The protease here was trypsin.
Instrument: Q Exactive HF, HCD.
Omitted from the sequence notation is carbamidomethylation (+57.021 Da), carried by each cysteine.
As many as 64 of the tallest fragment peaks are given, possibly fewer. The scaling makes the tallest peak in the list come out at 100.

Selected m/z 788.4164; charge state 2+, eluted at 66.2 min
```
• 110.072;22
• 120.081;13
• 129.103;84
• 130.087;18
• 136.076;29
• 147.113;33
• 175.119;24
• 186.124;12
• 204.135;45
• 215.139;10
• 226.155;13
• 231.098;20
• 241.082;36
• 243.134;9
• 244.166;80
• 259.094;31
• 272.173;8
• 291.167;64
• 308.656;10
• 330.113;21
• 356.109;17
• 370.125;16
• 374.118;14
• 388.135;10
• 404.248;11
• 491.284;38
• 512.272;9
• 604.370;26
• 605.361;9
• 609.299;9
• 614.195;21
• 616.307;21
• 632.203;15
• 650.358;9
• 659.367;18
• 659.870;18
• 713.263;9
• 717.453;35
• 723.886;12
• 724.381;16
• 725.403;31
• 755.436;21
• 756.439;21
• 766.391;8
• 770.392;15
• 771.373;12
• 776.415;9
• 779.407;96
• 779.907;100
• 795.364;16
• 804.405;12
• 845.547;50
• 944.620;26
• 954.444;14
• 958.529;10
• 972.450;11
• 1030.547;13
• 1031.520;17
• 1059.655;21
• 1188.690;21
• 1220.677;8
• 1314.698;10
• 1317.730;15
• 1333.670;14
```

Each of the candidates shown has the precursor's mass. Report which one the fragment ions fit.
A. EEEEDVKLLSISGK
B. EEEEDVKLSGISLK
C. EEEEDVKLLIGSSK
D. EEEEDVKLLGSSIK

EEEEDVKLLSISGK, choice A.

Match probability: 0.99
Peak annotations:
y1	147.113
y2	204.135
y3	291.167
y4	404.248
y5	491.284
y6	604.370
y7	717.453
y8	845.547
y9	944.620
y10	1059.655
y11	1188.690
y12	1317.730
y12²⁺	659.367
y13²⁺	723.886
b2	259.094
b3	388.135
b5	632.203
b8	972.450
y1-H2O	129.103
y1-NH3	130.087
y2-H2O	186.124
y12-H2O²⁺	650.358
b2-H2O	241.082
b3-H2O	370.125
b5-H2O	614.195
b6-H2O	713.263
b8-H2O	954.444
a2	231.098
precursor-H2O²⁺	779.407
precursor-NH3²⁺	779.907
int(EED-H2O)	356.109
int(EED)	374.118
y12²⁺ iso1	659.870
y13²⁺ iso1	724.381